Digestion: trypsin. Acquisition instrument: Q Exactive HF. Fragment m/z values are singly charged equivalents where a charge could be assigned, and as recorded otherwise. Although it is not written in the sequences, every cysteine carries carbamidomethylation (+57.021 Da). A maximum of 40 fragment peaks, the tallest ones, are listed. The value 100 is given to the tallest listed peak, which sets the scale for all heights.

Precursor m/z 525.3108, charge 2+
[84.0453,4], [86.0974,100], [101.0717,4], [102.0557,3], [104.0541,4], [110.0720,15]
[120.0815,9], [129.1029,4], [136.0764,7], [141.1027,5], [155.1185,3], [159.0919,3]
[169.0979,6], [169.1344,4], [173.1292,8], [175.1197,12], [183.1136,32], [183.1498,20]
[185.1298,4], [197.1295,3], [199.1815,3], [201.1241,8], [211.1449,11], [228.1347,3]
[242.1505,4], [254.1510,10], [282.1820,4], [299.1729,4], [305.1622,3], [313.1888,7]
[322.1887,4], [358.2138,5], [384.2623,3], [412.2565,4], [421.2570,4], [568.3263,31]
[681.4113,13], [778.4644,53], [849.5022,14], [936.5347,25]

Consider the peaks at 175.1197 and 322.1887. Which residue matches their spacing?
That is a gap of 147.0690, so it matches phenylalanine (F) (residue mass 147.0684).

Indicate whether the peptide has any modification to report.
No, none.

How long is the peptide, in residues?
9 amino acid residues.

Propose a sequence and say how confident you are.
ISAPIFVFR (firm)

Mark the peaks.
[(86.10, "L/I immonium"), (120.08, "F immonium"), (141.10, "AP-CO internal"), (169.10, "AP internal"), (173.13, "a2"), (175.12, "y1"), (183.11, "b2-H2O"), (183.15, "PI-CO internal"), (201.12, "b2"), (211.14, "PI internal"), (254.15, "b3-H2O"), (282.18, "API internal"), (305.16, "y2-NH3"), (322.19, "y2"), (358.21, "PIF internal"), (421.26, "y3"), (568.33, "y4"), (681.41, "y5"), (778.46, "y6"), (849.50, "y7"), (936.53, "y8")]

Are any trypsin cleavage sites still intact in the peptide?
No site was missed.

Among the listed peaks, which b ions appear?
b2.

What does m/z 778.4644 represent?
m/z 778.4644: y6, the last 6 residues (PIFVFR), charge 1+.